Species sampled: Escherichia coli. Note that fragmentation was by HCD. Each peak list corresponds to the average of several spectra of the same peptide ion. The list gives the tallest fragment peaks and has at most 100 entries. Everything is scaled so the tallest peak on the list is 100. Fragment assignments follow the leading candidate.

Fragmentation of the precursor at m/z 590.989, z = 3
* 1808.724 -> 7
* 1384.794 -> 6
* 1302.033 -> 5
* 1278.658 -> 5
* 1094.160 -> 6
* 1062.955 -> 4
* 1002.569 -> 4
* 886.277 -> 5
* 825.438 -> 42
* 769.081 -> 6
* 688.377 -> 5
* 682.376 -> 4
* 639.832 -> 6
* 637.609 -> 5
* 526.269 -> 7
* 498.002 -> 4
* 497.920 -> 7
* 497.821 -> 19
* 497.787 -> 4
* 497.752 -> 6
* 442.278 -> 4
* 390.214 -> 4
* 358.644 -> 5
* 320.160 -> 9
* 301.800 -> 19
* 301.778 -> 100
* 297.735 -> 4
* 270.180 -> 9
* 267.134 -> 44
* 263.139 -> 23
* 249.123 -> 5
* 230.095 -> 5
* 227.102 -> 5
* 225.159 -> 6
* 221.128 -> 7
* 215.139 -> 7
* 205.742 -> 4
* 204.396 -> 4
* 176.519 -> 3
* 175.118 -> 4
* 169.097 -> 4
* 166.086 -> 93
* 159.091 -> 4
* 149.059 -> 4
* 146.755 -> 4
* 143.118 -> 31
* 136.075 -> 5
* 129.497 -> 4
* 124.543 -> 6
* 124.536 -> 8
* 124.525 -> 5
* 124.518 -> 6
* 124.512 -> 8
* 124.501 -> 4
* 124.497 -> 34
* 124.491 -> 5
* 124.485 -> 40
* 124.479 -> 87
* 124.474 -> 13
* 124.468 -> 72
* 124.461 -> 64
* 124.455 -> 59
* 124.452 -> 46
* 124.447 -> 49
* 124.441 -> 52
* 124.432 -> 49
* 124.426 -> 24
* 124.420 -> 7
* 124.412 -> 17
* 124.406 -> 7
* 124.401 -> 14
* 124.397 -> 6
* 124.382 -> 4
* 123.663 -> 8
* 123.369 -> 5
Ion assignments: 166.086: y1 | 267.134: y2 | 270.180: b3 | 688.377: b6 | 825.438: b7 | 526.269: b9^2 | 1278.658: b12 | 639.832: b12^2 | 249.123: y2-H2O | 143.118: a2
Top hit: AVVFDRHPEIGGLLTF (highly likely)
Mods: none
Elemental formula: C83H127N21O22
Calculated monoisotopic mass: 1769.9465 Da
Cleavages seen: 7 of 15
Order not shown by the fragments: A1-V3, F4-R6, P8-E9, I10-G12